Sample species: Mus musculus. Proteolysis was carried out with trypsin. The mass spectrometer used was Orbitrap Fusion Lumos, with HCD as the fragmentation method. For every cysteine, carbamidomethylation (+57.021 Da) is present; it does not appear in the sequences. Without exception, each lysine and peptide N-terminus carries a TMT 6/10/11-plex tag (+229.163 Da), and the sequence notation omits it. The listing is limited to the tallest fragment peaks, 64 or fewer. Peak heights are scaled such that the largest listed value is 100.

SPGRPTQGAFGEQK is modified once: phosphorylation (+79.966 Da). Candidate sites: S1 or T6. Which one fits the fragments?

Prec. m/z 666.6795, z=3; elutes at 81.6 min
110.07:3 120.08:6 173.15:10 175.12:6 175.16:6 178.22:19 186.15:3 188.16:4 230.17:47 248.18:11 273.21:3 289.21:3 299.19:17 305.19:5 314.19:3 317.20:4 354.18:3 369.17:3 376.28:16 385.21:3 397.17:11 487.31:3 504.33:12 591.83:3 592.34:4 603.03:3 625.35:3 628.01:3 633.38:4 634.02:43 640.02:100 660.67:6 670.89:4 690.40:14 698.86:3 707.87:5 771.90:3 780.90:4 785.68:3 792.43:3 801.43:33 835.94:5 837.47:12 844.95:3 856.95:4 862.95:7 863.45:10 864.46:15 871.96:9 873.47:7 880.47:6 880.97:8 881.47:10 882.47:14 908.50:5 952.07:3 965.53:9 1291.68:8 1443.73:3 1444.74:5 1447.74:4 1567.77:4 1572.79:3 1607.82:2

The modification is placed on S1, which gives S(ph)PGRPTQGAFGEQK. S1, not T6, is consistent with b(1) at 397.17, y(13)^2+ at 801.43 and y(10) at 1291.68.

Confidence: confident, 99%
Marked peaks: 120.08: immonium F, 230.17: tag ion, 305.19: b(4)-H3PO4^2+, 354.18: b(4)^2+, 369.17: a(1), 376.28: y(1), 397.17: b(1), 487.31: y(2)-NH3, 504.33: y(2), 633.38: y(3), 634.02: precursor-H3PO4^3+, 660.67: precursor-H2O^3+, 690.40: y(4), 698.86: b(12)-H3PO4^2+, 792.43: y(13)-H2O^2+, 801.43: y(13)^2+, 837.47: y(5), 908.50: y(6), 965.53: y(7), 1291.68: y(10)